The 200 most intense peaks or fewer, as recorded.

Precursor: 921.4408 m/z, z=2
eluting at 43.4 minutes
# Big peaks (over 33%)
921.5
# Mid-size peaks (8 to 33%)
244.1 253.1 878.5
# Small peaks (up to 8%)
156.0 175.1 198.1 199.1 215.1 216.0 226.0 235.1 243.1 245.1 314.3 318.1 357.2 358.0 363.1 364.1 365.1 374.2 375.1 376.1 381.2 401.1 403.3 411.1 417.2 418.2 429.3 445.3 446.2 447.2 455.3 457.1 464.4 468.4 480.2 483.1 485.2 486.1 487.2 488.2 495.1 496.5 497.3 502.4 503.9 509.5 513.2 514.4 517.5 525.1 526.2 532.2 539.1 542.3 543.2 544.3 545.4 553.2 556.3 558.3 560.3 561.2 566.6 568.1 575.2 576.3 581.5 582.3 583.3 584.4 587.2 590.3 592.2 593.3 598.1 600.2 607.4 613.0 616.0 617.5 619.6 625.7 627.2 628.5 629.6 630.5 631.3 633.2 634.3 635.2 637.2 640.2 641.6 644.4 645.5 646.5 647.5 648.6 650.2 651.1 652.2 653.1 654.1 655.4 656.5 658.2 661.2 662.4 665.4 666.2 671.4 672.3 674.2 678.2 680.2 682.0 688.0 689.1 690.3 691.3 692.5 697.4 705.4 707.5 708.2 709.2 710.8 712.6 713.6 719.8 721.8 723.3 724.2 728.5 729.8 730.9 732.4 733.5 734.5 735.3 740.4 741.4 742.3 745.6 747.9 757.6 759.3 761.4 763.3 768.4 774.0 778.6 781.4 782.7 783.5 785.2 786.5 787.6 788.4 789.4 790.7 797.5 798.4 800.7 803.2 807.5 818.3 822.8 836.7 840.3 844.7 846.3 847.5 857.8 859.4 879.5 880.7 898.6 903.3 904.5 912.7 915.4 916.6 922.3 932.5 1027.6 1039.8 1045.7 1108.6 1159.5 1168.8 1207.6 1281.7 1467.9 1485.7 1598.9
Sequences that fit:
- NEMADLEELGFLVQPH 0.99
PTMs: none
Calculated monoisotopic mass: 1840.8665 Da
Precursor error: +0.3 ppm
Observed mass: 1840.867 Da
Specificity: one end was not made by the enzyme
Interpreted peaks: 156.0 = y1 | 216.0 = a2 | 235.1 = y2-H2O | 244.1 = b2 | 253.1 = y2 | 357.2 = b3-H2O | 363.1 = y3-H2O | 364.1 = y3-NH3 | 375.1 = b3 | 376.1 = b3 13C | 381.2 = y3 | 446.2 = b4 | 480.2 = y4 | 561.2 = b5 | 593.3 = y5 | 674.2 = b6 | 740.4 = y6 | 797.5 = y7 | 798.4 = y7 13C | 915.4 = b8-NH3 | 1281.7 = y11

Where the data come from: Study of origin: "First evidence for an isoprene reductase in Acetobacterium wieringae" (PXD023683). Experimental condition: organism: enrichment culture (Acetobacterium wieringae and Comamonas sp.); material: cells; medium: H2/bicarbonate minimal medium; treatment: isoprene; time: 10 days. Proteolysis: trypsin. Instrument = Orbitrap Fusion Lumos; fragmentation = HCD. Fragment tolerance: 0.5 m/z.